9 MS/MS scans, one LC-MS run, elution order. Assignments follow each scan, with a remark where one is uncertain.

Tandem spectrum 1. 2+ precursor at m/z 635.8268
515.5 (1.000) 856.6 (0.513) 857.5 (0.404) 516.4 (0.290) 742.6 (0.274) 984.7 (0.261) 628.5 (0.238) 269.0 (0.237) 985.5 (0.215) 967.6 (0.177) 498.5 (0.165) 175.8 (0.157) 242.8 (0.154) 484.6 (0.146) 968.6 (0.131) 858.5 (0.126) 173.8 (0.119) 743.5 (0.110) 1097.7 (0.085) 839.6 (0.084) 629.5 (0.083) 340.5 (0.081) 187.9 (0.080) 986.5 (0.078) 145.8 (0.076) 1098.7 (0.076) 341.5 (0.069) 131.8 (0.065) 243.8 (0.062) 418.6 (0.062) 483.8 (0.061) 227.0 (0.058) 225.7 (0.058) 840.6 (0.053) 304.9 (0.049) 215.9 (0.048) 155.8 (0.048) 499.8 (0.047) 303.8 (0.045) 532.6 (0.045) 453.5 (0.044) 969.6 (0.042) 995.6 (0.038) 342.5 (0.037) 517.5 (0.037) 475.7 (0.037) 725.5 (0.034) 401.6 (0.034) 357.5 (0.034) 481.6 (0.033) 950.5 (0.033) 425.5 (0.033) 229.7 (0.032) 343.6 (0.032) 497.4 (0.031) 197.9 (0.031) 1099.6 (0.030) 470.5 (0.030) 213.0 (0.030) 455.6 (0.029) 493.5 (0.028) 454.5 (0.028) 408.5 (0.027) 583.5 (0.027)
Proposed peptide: ATLQN[+0.9840]NLPNER
Posterior probability: 60%
Runners-up: ATLQNN[+0.9840]LPNER - 25%; ATLQ[+0.9840]NNLPNER - 5%
Same sequence; the site is what is uncertain.
Labelled peaks (best match):
m/z 515.5: y4
m/z 628.5: y5
m/z 742.6: y6
m/z 857.5: y7
m/z 493.5: y8(2+)
m/z 967.6: b9
m/z 497.4: y4-H2O
m/z 498.5: y4-NH3
m/z 725.5: y6-NH3
m/z 839.6: y7-H2O
m/z 950.5: b9-NH3
m/z 516.4: y4 13C
m/z 629.5: y5 13C
m/z 743.5: y6 13C
m/z 858.5: y7 13C
m/z 968.6: b9 13C

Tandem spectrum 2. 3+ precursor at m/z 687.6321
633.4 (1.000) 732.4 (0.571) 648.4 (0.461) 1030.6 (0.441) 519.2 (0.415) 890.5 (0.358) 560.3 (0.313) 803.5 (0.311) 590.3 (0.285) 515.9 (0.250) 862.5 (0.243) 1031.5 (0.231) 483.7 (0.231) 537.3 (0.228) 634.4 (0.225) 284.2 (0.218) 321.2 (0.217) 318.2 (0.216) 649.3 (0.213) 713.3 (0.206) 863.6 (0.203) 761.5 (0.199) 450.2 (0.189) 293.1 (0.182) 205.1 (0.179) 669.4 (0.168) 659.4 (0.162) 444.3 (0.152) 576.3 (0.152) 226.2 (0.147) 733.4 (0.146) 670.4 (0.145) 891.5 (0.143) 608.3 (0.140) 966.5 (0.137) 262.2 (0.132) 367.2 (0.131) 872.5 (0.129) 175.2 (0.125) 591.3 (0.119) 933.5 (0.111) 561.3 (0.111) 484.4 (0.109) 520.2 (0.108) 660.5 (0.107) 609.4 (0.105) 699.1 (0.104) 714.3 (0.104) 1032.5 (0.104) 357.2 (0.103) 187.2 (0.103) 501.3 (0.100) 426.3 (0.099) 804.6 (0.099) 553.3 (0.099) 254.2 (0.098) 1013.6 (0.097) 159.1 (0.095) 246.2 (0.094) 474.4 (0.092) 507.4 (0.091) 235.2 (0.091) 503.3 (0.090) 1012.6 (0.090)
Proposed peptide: M[+15.9949]GIC[+57.0215]GEHGGDPATIGFC[+57.0215]HK as its M+1 isotope
Posterior probability: 99%
Labelled peaks:
m/z 284.2: y2
m/z 444.3: y3
m/z 648.4: y5
m/z 761.5: y6
m/z 862.5: y7
m/z 933.5: y8
m/z 1030.6: y9
m/z 699.1: y13(2+)
m/z 205.1: b2
m/z 318.2: b3
m/z 426.3: y3-H2O
m/z 1013.6: y9-NH3
m/z 515.9: b10(2+) or y9(2+)
m/z 649.3: y5 13C
m/z 1031.5: y9 13C

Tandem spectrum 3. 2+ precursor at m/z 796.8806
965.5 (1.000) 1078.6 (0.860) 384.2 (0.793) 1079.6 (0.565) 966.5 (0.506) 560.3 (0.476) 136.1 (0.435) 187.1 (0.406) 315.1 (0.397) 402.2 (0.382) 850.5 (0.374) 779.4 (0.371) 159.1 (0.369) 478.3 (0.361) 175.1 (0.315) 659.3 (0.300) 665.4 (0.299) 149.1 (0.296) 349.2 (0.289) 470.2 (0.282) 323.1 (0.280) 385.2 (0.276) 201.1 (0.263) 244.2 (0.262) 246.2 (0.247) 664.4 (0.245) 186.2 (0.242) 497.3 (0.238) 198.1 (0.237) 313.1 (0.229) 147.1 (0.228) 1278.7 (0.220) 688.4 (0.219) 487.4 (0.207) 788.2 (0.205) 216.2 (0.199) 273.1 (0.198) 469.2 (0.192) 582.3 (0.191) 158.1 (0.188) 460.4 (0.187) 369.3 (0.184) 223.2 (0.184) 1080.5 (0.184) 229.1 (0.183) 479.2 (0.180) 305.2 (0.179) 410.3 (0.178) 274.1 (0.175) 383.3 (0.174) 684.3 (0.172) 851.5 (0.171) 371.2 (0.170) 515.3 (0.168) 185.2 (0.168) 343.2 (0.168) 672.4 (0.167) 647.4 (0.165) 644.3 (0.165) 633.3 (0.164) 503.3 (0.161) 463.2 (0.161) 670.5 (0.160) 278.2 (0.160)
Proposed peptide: ADQSILN[+0.9840]GESVEAMK
Posterior probability: 98%
Labelled peaks:
m/z 147.1: y1
m/z 278.2: y2
m/z 349.2: y3
m/z 478.3: y4
m/z 664.4: y6
m/z 850.5: y8
m/z 965.5: y9
m/z 1078.6: y10
m/z 1278.7: y12
m/z 187.1: b2
m/z 315.1: b3
m/z 402.2: b4
m/z 515.3: b5
m/z 560.3: y5-NH3
m/z 647.4: y6-NH3
m/z 384.2: b4-H2O
m/z 497.3: b5-H2O
m/z 159.1: a2
m/z 487.4: a5
m/z 788.2: parent-H2O(2+)
m/z 851.5: y8 13C
m/z 966.5: y9 13C
m/z 1079.6: y10 13C

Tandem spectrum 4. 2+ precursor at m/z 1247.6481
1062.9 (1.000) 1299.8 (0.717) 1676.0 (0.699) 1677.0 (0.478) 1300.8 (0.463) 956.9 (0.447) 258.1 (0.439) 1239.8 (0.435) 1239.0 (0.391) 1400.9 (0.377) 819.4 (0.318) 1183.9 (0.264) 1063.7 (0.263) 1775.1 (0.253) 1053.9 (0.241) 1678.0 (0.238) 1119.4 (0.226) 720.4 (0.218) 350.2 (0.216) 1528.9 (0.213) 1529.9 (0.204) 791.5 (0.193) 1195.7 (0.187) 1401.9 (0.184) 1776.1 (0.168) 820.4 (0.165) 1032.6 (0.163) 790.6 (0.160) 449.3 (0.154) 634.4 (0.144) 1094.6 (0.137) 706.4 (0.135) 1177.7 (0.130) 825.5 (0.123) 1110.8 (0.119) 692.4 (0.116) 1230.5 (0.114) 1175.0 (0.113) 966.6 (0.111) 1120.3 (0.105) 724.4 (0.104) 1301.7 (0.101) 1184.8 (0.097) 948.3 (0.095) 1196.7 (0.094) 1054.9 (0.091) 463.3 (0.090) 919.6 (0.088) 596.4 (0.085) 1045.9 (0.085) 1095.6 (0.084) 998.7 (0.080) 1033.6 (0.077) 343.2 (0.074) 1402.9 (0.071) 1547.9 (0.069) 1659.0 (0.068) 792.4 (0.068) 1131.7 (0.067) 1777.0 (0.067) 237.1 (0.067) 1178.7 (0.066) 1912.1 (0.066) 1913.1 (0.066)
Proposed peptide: no reliable match

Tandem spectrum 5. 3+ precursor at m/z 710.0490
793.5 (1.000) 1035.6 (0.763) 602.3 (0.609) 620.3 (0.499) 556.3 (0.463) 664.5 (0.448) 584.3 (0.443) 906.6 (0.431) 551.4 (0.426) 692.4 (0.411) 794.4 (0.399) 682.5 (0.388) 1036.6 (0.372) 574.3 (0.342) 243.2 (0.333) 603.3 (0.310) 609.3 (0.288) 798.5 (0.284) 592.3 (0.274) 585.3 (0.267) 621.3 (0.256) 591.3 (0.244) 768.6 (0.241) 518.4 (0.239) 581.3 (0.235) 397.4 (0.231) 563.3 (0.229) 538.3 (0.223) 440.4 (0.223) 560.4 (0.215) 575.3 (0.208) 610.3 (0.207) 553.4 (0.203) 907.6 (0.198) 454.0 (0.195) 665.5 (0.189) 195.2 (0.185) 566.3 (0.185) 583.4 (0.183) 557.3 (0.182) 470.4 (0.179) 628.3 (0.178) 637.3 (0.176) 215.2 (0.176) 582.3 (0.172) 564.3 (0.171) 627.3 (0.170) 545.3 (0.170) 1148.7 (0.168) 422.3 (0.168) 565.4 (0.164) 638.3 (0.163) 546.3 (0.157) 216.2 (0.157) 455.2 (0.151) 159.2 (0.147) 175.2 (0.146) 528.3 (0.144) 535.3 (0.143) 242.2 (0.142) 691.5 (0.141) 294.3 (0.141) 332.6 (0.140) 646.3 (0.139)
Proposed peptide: no peptide assigned

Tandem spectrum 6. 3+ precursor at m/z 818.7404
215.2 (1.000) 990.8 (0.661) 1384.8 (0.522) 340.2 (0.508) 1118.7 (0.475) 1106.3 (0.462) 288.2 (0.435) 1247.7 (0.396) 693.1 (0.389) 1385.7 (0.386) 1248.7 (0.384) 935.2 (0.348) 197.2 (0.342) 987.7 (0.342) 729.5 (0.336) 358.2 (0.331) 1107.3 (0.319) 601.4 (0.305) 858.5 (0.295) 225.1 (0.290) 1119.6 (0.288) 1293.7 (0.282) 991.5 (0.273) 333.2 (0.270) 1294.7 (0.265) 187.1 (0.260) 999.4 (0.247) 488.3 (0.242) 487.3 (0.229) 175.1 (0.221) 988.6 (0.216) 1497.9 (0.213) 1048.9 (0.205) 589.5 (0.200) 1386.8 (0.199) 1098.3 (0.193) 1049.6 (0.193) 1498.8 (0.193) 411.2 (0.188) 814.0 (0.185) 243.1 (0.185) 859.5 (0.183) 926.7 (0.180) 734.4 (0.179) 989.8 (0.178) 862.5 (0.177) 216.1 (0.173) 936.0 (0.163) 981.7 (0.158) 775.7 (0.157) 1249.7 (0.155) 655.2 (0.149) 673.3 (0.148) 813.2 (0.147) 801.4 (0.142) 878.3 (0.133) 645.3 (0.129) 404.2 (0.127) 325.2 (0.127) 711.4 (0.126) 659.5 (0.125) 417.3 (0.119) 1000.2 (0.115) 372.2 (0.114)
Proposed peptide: ELDVQNEKLHEMEEQLAELR as its M+1 isotope
Posterior probability: 75%
Runners-up: ELDVQN[+0.9840]EKLHEMEEQLAELR - 20%
Either deamidation, or the instrument picked a heavier isotope.
Labelled peaks (best match):
m/z 175.1: y1
m/z 288.2: y2
m/z 417.3: y3
m/z 488.3: y4
m/z 601.4: y5
m/z 729.5: y6
m/z 858.5: y7
m/z 987.7: y8
m/z 1118.7: y9
m/z 1247.7: y10
m/z 1384.8: y11
m/z 693.1: y11(2+)
m/z 1497.9: y12
m/z 878.3: y14(2+)
m/z 935.2: y15(2+)
m/z 999.4: y16(2+)
m/z 1048.9: y17(2+)
m/z 1106.3: y18(2+)
m/z 775.7: y19(3+)
m/z 243.1: b2
m/z 358.2: b3
m/z 225.1: b2-H2O
m/z 340.2: b3-H2O
m/z 659.5: b11-H2O(2+)
m/z 215.2: a2
m/z 859.5: y7 13C
m/z 988.6: y8 13C
m/z 1119.6: y9 13C
m/z 1248.7: y10 13C
m/z 1385.7: y11 13C
m/z 1498.8: y12 13C

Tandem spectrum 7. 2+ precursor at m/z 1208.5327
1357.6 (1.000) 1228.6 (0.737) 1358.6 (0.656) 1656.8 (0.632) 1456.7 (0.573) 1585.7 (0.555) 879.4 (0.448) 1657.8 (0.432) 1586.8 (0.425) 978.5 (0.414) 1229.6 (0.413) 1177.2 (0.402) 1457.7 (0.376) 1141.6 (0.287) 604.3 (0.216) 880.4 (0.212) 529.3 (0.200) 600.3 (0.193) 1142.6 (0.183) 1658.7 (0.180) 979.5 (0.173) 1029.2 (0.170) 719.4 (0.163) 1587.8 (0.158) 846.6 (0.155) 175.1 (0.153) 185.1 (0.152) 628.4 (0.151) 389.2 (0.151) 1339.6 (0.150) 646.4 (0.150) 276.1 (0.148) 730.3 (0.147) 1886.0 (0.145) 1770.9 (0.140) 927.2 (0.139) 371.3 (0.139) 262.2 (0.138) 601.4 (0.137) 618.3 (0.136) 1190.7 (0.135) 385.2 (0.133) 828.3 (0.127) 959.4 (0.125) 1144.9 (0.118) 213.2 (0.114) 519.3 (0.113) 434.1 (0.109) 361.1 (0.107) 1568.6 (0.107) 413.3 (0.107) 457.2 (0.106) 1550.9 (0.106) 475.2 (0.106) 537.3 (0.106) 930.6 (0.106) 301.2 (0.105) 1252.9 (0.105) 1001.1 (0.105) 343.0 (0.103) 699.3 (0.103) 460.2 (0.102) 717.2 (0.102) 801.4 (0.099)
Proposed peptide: IVGTC[+57.0215]DLAEVESYVC[+57.0215]DENGER as its M+1 isotope
Posterior probability: 99%
Labelled peaks:
m/z 175.1: y1
m/z 475.2: y4
m/z 604.3: y5
m/z 719.4: y6
m/z 879.4: y7
m/z 978.5: y8
m/z 1141.6: y9
m/z 1228.6: y10
m/z 1357.6: y11
m/z 1456.7: y12
m/z 1585.7: y13
m/z 1656.8: y14
m/z 213.2: b2
m/z 371.3: b4
m/z 646.4: b6
m/z 959.4: b9
m/z 1339.6: y11-H2O
m/z 628.4: b6-H2O
m/z 185.1: a2
m/z 880.4: y7 13C
m/z 979.5: y8 13C
m/z 1142.6: y9 13C
m/z 1229.6: y10 13C
m/z 1358.6: y11 13C
m/z 1457.7: y12 13C
m/z 1586.8: y13 13C
m/z 1657.8: y14 13C

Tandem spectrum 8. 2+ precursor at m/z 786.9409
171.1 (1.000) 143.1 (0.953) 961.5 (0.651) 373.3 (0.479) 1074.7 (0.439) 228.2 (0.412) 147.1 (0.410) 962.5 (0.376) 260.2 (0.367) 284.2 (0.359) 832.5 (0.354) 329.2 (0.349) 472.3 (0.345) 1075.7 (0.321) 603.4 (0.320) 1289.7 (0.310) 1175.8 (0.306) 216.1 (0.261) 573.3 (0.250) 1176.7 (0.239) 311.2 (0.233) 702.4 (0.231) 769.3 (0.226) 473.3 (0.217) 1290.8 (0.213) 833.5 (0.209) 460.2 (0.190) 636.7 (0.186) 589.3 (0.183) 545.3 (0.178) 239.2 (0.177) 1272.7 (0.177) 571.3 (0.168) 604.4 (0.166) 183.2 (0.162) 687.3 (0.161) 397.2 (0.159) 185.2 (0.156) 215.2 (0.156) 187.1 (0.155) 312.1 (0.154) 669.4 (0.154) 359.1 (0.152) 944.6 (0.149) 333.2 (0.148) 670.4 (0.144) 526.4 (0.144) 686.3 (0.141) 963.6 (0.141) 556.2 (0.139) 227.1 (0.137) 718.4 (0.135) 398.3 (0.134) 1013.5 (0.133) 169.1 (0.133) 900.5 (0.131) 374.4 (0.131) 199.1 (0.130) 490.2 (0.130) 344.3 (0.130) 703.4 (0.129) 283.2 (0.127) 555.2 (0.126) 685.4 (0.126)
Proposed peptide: AVLNTLENN[+0.9840]MVLLK
Posterior probability: 90%
Labelled peaks:
m/z 147.1: y1
m/z 260.2: y2
m/z 373.3: y3
m/z 472.3: y4
m/z 603.4: y5
m/z 718.4: y6
m/z 832.5: y7
m/z 961.5: y8
m/z 1074.7: y9
m/z 1175.8: y10
m/z 1289.7: y11
m/z 171.1: b2
m/z 284.2: b3
m/z 398.3: b4
m/z 143.1: a2
m/z 374.4: y3 13C
m/z 604.4: y5 13C
m/z 833.5: y7 13C
m/z 962.5: y8 13C
m/z 1075.7: y9 13C
m/z 1176.7: y10 13C
m/z 1290.8: y11 13C

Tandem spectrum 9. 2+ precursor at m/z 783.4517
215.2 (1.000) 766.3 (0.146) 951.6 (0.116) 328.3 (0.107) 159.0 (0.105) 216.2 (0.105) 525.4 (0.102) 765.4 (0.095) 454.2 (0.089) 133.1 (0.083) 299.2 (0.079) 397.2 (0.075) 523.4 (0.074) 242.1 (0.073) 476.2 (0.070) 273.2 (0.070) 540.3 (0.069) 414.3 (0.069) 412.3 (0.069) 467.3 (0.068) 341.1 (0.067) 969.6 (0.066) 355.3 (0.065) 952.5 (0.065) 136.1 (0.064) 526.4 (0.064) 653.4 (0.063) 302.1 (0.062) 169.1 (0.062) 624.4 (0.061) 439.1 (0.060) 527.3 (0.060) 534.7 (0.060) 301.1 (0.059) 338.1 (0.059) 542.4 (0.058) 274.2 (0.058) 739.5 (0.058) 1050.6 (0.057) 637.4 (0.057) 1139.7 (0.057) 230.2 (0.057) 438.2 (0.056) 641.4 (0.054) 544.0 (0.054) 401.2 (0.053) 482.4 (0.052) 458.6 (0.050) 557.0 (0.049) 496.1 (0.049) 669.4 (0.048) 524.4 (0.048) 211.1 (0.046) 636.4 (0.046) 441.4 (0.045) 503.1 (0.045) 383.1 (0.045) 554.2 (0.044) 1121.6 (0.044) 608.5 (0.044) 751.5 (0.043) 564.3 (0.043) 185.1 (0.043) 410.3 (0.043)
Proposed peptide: QILGQLDGGSVAVLPV
Posterior probability: 99%
Labelled peaks:
m/z 215.2: y2
m/z 328.3: y3
m/z 242.1: b2
m/z 355.3: b3
m/z 412.3: b4
m/z 540.3: b5
m/z 653.4: b6
m/z 969.6: b10
m/z 1139.7: b12
m/z 338.1: b3-NH3
m/z 523.4: b5-NH3
m/z 636.4: b6-NH3
m/z 751.5: b7-NH3
m/z 951.6: b10-H2O
m/z 1050.6: b11-H2O
m/z 1121.6: b12-H2O

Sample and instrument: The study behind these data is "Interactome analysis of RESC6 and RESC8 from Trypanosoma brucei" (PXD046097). Sample source (organism): Trypanosoma brucei. Recorded for this sample: strain: procyclic form 29-13; material: mitochondrial extract; extract: streptavidin pulldown of biotinylated proteins; genotype: RESC8-TurboID, RESC14 RNAi. The digestion used trypsin. Spectra were recorded on Orbitrap Fusion Lumos using HCD fragmentation. Fragment masses are of low resolution, good to about 0.5 m/z.